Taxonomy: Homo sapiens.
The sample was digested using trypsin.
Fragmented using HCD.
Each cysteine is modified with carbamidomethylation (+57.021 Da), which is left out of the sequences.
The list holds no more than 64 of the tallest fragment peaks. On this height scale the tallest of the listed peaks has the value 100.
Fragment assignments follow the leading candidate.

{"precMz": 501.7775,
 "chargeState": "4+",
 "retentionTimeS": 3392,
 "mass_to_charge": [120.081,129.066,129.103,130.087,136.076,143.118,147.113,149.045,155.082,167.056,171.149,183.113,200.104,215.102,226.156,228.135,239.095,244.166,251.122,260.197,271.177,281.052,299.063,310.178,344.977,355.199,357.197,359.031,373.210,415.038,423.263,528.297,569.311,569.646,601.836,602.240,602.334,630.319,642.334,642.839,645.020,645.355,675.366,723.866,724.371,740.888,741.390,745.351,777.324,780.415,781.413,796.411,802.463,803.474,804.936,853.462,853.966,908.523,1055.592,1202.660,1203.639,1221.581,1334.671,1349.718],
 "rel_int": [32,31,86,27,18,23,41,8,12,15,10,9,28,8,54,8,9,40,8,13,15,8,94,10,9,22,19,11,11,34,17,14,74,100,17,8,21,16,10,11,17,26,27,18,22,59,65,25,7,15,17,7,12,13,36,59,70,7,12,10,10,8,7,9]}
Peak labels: 147.11 is y1 +K, 260.20 is y2 +L, 423.26 is y3 +Y, 908.52 is y7, 1055.59 is y8 +F, 528.30 is y8²⁺, 1202.66 is y9 +F, 601.84 is y9²⁺, 1349.72 is y10 +F, 675.37 is y10²⁺, 740.89 is y11²⁺ +M, 804.94 is y12²⁺ +K, 853.46 is y13²⁺ +P, 569.31 is y13³⁺, 602.33 is y14³⁺ +V, 645.02 is y16³⁺ +GA, 129.07 is b2 +AG, 200.10 is b3 +A, 129.10 is y1-H2O, 130.09 is y1-NH3, 803.47 is y6-H2O, 228.14 is internal GAV, 357.20 is internal PKM, 120.08 is imm(F), 136.08 is imm(Y), 569.65 is y13³⁺ 13C, 645.36 is y16³⁺ 13C, 741.39 is y11²⁺ 13C, 853.97 is y13²⁺ 13C
Likeliest peptide: AGAVPKMFFFSRLEYLK
ID confidence: secure, 99%
Other possibilities: none
Mods: none | Molecular formula: C97H146N22O22S | Calculated monoisotopic mass: 2003.0703 Da | Precursor error: +5.3 ppm | Explained intensity: 61% | Backbone bonds with an ion: 13 of 16 | Species: Homo sapiens | Order not fixed by the main ion series: S11-E14